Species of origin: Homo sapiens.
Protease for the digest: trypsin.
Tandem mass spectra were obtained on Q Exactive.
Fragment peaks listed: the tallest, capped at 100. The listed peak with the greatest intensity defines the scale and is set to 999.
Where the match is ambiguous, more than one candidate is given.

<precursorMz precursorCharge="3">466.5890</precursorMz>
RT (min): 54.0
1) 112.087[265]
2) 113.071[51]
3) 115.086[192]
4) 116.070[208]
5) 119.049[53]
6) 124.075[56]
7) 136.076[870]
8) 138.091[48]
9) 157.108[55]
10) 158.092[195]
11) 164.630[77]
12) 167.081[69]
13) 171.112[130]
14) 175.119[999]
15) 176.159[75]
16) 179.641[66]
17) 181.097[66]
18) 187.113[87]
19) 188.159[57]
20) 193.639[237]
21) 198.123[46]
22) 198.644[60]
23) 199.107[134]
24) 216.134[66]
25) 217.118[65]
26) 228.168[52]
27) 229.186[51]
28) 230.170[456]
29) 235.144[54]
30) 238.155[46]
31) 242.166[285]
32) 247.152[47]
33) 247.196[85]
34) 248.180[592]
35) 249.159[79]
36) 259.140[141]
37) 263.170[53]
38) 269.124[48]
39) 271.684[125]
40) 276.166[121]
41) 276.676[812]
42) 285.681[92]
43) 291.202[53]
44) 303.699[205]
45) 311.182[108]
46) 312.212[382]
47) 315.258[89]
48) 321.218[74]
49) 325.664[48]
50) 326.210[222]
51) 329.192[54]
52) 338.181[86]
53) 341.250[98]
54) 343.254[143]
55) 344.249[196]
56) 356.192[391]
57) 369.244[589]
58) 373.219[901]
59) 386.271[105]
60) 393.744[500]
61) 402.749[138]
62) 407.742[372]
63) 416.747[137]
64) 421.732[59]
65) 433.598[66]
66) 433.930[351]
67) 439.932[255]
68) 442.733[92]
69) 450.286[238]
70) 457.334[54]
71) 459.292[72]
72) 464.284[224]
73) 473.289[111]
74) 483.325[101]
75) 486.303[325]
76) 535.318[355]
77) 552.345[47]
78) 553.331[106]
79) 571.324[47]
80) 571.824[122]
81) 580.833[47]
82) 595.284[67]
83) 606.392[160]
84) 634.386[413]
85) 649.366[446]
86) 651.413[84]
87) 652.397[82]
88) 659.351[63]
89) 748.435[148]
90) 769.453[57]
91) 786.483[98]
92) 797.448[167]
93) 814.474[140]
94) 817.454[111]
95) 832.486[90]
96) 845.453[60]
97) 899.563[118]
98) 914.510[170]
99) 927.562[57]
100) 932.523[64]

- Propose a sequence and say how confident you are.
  {"[TMT6plex]-RPS[Phospho]VYLPTR": "very strong"}

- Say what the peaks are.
  112.087 = imm R-NH3, 136.076 = imm Y, 157.108 = y_1-H2O, 158.092 = y_1-NH3, 171.112 = internal PT-CO, 175.119 = y_1, 181.097 = internal PT-H2O, 187.113 = y_3^2, 193.639 = b_1^2, 199.107 = internal PT, 230.170 = whole tag, 235.144 = y_4-NH3^2, 242.166 = b_2^2, 259.140 = y_2-NH3, 276.166 = y_2, 276.676 = b_3-H3PO4^2, 325.664 = b_3^2, 326.210 = b_4-H3PO4^2, 356.192 = y_3-NH3, 373.219 = y_3, 386.271 = b_1, 407.742 = b_5-H3PO4^2, 433.930 = parent-H3PO4^3, 464.284 = b_6-H3PO4^2, 483.325 = b_2, 486.303 = y_4, 552.345 = b_3-H3PO4, 649.366 = y_5, 651.413 = b_4-H3PO4, 748.435 = y_6, 814.474 = b_5-H3PO4, 817.454 = y_7-H3PO4, 914.510 = y_8-H3PO4, 927.562 = b_6-H3PO4

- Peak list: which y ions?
  y1, y2, y3, y4, y5 and y6.

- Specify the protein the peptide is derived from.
  DET1- and DDB1-associated protein 1 (DDA1, Q9BW61), residues 31 to 39.

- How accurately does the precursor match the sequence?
  m/z (calc) = 466.5883; error = +1.5 ppm.

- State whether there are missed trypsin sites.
  Missed cleavages: none.